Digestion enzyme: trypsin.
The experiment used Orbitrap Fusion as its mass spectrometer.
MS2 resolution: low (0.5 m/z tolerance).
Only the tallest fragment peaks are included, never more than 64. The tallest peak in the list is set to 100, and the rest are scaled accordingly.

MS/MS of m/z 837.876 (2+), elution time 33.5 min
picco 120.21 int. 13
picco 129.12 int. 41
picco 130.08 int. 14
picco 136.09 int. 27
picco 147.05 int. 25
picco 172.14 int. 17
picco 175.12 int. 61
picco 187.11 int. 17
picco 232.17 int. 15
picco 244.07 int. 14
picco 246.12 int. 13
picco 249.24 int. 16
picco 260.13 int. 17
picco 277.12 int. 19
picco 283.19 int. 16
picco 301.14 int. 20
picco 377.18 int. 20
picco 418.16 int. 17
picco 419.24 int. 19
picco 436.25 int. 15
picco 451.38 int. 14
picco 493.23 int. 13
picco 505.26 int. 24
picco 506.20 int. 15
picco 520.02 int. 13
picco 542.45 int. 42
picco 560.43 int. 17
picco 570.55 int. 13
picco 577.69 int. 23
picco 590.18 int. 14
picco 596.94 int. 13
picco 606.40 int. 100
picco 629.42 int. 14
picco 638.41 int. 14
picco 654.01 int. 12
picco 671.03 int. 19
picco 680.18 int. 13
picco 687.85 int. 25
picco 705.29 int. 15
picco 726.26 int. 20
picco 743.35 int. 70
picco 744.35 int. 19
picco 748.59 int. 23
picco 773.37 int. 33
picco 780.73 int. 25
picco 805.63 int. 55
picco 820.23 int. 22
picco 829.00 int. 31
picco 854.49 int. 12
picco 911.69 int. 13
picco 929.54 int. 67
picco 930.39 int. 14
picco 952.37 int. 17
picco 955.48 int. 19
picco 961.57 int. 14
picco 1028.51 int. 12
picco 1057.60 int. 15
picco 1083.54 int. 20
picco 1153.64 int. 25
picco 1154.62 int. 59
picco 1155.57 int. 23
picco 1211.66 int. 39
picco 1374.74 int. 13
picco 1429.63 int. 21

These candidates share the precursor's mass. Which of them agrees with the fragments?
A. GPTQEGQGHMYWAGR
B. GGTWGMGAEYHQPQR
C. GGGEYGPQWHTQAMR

C
b and y ions with a match: 3 for A, 5 for B and 15 for C.

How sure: 99%
Matched peaks: 606.40 is y(5)+ | 743.35 is y(6)+ | 929.54 is y(7)+ | 175.12 is y(1)+ | 1154.62 is y(9)+ | 1211.66 is y(10)+ | 829.00 is precursor-H2O++ | 136.09 is immonium Y | 687.85 is y(11)++ | 505.26 is y(4)+ | 1155.57 is y(9)+ iso1 | 301.14 is b(4)+ | 377.18 is y(3)+ | 726.26 is y(6)-NH3+ | 744.35 is y(6)+ iso1 | 172.14 is b(3)+ | 283.19 is b(4)-H2O+ | 1057.60 is y(8)+ | 436.25 is a(5)+ | 930.39 is y(7)+ iso1 | 493.23 is a(6)+ | 1374.74 is y(11)+